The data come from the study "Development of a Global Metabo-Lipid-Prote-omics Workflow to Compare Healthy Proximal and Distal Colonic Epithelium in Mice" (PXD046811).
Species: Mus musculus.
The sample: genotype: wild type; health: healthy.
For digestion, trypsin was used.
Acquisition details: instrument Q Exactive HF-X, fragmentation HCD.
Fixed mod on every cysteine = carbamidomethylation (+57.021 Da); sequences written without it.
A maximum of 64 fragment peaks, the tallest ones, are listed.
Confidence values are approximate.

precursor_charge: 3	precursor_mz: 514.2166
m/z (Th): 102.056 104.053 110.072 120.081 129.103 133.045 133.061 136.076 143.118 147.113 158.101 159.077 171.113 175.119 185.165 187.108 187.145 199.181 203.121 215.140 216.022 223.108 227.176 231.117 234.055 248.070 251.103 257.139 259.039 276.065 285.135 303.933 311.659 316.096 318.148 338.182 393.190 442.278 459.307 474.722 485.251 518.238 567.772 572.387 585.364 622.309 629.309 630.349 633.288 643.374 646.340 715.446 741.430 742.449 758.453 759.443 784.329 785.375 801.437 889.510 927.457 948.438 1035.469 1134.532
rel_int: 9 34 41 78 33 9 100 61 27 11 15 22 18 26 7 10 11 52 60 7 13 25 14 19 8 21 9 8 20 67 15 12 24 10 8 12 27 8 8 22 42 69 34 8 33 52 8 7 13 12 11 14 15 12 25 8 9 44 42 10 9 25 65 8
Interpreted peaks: y1 at 175.119, y2 at 338.182, y3 at 485.251, y4 at 622.309, y4^2+ at 311.659, y5 at 785.375, y5^2+ at 393.190, y6 at 948.438, y6^2+ at 474.722, y7 at 1035.469, y7^2+ at 518.238, y8 at 1134.532, y8^2+ at 567.772, y9^2+ at 633.288, b2 at 276.065, a2 at 248.070, int(VS) at 187.108, int(MV-28) at 203.121, int(SY-28) at 223.108, int(MV) at 231.117, int(SY) at 251.103, int(HF-28) at 257.139, int(HF) at 285.135, int(MVS) at 318.148, M immonium at 104.053, H immonium at 110.072, F immonium at 120.081, C(cam) immonium at 133.045, Y immonium at 136.076
Sequences that fit:
  DCMVSYYHFYR, confident
Mods: only the fixed ones
Formula: C70H93N17O19S2
Monoisotopic mass: 1539.6275 Da
Mass error: +0.3 ppm
Bond coverage: 9 of 10